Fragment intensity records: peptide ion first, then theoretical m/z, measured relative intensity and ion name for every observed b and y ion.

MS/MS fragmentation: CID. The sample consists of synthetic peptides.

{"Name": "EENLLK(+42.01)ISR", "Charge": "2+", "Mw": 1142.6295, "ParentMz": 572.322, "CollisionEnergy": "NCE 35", "masses": [175.119,259.092,262.151,373.135,375.235,386.258,443.279,486.219,507.801,545.341,599.304,658.425,769.409,771.509,882.493,885.552,969.525,1014.594], "heights": [0.06,0.04,0.53,0.04,0.76,0.01,0.06,0.11,0.02,1.00,0.11,0.85,0.12,0.09,0.09,0.15,0.07,0.01], "annotation": ["y1","b2","y2","b3","y3","y6²⁺","y7²⁺","b4","y8²⁺","y4","b5","y5","b6","y6","b7","y7","b8","y8"]}

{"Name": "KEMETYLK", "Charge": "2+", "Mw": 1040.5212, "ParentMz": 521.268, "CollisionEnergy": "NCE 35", "masses": [258.145,260.197,389.185,423.260,619.276,653.350,782.339,784.391,895.423,913.434], "heights": [0.04,0.06,0.02,0.04,0.02,0.10,0.11,0.58,0.37,1.00], "annotation": ["b2","y2","b3","y3","b5","y5","b6","y6","b7","y7"]}

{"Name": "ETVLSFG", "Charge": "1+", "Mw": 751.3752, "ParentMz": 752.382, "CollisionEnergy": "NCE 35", "masses": [223.108,310.140,330.166,423.224,443.250,522.292,530.282,623.340,677.350], "heights": [0.04,0.05,0.21,0.23,0.39,0.11,0.61,0.02,1.00], "annotation": ["y2","y3","b3","y4","b4","y5","b5","y6","b6"]}

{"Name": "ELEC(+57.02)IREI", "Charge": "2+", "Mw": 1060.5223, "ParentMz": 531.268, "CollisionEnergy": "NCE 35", "masses": [243.134,261.145,345.684,372.177,401.200,410.205,417.246,465.721,466.747,645.291,690.360,801.392,819.403,930.435], "heights": [0.12,0.04,0.05,0.04,0.05,0.13,1.00,0.11,0.06,0.04,0.28,0.05,0.16,0.04], "annotation": ["b2","y2","y5²⁺","b3","b6²⁺","y6²⁺","y3","b7²⁺","y7²⁺","b5","y5","b6","y6","b7"]}

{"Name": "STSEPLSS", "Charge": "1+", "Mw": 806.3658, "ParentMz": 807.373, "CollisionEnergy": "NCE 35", "masses": [403.219,405.162,502.214,532.261,615.298,619.293,702.330], "heights": [1.00,0.02,0.01,0.04,0.32,0.07,0.59], "annotation": ["y4","b4","b5","y5","b6","y6","b7"]}

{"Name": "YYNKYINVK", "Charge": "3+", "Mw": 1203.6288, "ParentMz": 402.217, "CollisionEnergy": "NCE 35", "masses": [147.113,237.158,246.181,285.140,318.689,327.134,360.224,366.671,382.737,423.213,439.758,473.308,480.235,521.290,569.272,636.372,732.335,764.466], "heights": [0.05,0.02,0.02,0.01,0.08,0.15,0.27,0.05,0.04,0.02,1.00,0.30,0.02,0.89,0.05,0.15,0.05,0.02], "annotation": ["y1","y4²⁺","y2","b4²⁺","y5²⁺","b2","y3","b5²⁺","y6²⁺","b6²⁺","y7²⁺","y4","b7²⁺","y8²⁺","b4","y5","b5","y6"]}